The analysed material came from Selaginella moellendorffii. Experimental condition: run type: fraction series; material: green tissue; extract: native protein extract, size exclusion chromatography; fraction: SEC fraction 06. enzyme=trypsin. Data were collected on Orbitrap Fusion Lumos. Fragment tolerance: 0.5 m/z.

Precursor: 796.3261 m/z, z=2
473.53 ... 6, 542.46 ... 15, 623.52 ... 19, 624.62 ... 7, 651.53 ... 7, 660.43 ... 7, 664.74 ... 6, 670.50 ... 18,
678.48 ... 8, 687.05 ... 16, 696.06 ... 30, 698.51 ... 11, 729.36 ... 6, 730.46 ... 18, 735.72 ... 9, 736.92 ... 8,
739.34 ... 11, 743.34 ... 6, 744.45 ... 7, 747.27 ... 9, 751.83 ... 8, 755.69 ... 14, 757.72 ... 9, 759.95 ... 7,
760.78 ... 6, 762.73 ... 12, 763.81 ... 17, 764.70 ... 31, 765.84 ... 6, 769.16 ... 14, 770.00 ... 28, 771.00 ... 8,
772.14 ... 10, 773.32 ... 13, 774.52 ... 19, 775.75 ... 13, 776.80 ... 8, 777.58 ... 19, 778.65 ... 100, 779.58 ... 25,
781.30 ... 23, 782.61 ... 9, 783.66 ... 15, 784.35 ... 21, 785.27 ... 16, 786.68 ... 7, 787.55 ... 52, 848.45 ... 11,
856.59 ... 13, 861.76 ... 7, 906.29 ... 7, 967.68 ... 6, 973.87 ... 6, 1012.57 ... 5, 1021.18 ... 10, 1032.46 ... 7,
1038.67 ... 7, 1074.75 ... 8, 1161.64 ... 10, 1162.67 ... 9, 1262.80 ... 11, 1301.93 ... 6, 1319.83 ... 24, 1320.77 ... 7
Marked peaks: 542.46: y4, 660.43: y11^2, 670.50: y5, 696.06: y12^2, 787.55: prec-H2O^2, 856.59: y7, 1032.46: b10-H2O, 1074.75: y8, 1161.64: y9, 1162.67: y9 13C, 1262.80: y10, 1319.83: y11, 1320.77: y11 13C
Rank 1: NSAGTSW(diox)GEQGYM(ox)R
Probability: 90%
Alternatives: none
Chemical formula: C64H94N20O26S
Theoretical neutral mass: 1590.6369 Da
Precursor error: +0.5 ppm
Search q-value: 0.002